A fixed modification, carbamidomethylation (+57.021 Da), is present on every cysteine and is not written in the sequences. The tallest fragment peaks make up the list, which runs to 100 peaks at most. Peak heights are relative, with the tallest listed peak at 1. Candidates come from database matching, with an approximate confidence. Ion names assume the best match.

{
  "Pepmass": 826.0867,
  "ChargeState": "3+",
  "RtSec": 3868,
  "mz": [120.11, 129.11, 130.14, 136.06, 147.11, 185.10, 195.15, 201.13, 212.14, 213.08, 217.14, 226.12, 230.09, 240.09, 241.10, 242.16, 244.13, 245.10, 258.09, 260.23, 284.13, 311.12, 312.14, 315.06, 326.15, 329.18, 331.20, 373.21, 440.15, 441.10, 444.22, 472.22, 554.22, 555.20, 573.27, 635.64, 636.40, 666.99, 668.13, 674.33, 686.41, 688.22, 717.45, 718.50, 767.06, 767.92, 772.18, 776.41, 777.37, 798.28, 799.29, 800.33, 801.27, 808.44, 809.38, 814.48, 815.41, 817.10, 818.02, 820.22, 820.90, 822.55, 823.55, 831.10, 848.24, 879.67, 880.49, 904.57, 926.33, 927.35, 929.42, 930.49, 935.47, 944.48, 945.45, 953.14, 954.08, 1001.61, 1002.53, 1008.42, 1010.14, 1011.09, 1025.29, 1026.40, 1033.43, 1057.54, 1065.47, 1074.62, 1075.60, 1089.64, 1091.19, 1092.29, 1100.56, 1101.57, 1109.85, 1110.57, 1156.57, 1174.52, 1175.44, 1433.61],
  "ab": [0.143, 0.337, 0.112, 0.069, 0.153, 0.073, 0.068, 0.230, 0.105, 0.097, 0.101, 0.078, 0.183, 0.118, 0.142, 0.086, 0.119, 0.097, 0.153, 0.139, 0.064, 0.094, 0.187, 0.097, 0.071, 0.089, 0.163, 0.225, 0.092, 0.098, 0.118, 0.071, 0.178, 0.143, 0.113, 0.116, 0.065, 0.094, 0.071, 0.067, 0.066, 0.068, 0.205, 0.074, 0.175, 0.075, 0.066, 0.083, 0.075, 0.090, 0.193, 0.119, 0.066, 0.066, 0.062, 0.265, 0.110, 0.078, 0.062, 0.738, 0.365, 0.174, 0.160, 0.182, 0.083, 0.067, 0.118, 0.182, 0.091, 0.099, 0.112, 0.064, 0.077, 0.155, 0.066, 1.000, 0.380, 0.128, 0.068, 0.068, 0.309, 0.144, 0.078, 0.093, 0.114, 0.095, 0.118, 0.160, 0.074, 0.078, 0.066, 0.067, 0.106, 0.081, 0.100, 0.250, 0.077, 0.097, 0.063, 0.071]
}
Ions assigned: y(1) +K (147.11), y(2) +L (260.23), y(3) +A (331.20), y(4) +I (444.22), y(6) +IE (686.41), y(7) +K (814.48), y(8) +D (929.42), y(9) +K (1057.54), y(11)++ +CD (666.99), y(12) +T (1433.61), y(12)++ (717.45), y(13)++ +V (767.06), y(14)++ +Q (831.10), y(15)++ +F (904.57), y(16)++ +P (953.14), y(17)++ +N (1010.14), y(18)++ +E (1074.62), y(19)++ +A (1110.57), y(20)++ +E (1174.52), b(2) +QE (258.09), b(3) +A (329.18), y(1)-H2O (129.11), b(2)-H2O (240.09), b(2)-NH3 (241.10), b(3)-H2O (311.12), b(3)-NH3 (312.14), b(4)-H2O (440.15), b(4)-NH3 (441.10), b(5)-H2O (554.22), b(7)-H2O (798.28), b(7)-NH3 (799.29), b(8)-H2O (926.33), b(8)-NH3 (927.35), b(9)-NH3 (1026.40), b(20)-H2O++ (1156.57), a(2) (230.09), y(5) or b(10)++ (573.27), y(16)+++ or b(16)+++ (635.64), p-H2O+++ (820.22), imm(F) (120.11), b(7)-NH3 M+1 (800.33), y(7) M+1 (815.41), y(8) M+1 (930.49)
Putative peptide: QEAENPFQVTCDKDKIEIALK
Estimated probability: 99%
Formula: C107H174N28O37S
Theoretical neutral mass: 2475.2315 Da
Precursor error: +2.7 ppm
Intensity explained: 56%
Bond coverage: 18 of 20
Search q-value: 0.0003
Stretches of unproven order: C11-D12, I16-E17

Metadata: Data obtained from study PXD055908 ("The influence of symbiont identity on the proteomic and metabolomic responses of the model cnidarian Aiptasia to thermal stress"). The specimen is from Exaiptasia diaphana. Conditions of this sample: material: host tissue fraction (symbionts removed). enzyme=trypsin. Tandem mass spectra were obtained on Orbitrap Fusion Lumos by means of HCD fragmentation. Expect fragment mass errors of up to 0.5 m/z.